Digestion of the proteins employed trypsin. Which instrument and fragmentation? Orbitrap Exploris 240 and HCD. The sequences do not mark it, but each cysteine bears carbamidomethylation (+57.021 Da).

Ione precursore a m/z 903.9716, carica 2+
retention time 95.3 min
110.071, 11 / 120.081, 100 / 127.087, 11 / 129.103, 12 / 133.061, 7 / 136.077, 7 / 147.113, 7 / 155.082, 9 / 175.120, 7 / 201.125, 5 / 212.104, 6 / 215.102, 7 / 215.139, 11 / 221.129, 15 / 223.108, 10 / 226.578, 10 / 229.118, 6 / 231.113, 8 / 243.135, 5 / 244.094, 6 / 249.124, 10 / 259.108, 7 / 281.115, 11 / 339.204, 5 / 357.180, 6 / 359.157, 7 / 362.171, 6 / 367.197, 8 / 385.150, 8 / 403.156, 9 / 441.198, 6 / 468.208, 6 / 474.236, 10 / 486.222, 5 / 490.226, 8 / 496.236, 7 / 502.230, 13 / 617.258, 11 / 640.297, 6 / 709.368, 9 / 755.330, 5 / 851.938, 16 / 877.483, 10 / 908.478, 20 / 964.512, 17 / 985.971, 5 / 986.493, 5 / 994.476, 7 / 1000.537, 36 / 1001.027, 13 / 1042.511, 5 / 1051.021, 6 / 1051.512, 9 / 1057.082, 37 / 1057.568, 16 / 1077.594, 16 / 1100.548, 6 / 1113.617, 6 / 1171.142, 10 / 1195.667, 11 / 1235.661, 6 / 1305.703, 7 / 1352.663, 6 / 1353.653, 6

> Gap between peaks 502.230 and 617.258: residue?
The residue mass of aspartate (D) is 115.027, which matches the gap of 115.028.

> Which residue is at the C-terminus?
Lysine (K).

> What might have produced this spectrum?
1. (pyro)-QFSGVDILSGEGNLFIK | 99%

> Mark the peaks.
147.113: y1
877.483: y8
964.512: y9
1077.594: y10
1305.703: y12
259.108: b2
403.156: b4
502.230: b5
617.258: b6
129.103: y1-H2O
385.150: b4-H2O
231.113: a2
474.236: a5
244.094: internal GEG
359.157: internal SGVD
120.081: immonium F

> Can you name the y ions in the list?
y1, y8, y9, y10 and y12.

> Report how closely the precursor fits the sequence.
Calculated m/z: 903.9673; error: +4.8 ppm.

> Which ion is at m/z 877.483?
The annotation at m/z 877.483 is y8, which stands for the last 8 residues (GEGNLFIK), charge 1+.